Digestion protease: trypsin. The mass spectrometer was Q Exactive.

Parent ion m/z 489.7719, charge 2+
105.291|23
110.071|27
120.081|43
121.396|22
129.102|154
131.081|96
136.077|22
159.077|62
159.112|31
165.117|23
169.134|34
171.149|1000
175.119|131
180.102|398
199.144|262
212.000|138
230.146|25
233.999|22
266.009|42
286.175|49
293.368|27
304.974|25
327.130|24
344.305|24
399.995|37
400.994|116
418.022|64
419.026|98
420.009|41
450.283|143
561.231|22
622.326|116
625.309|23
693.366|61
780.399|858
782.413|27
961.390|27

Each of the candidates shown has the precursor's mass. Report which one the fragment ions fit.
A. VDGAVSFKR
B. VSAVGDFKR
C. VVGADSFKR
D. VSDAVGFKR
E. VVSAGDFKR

VVSAGDFKR (E).

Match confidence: confident, 98%
Fragment ions: y1 at 175.119, y3 at 450.283, y5 at 622.326, y6 at 693.366, y7 at 780.399, b2 at 199.144, b3 at 286.175, a2 at 171.149, internal SA-CO at 131.081, internal SA at 159.077, imm. F at 120.081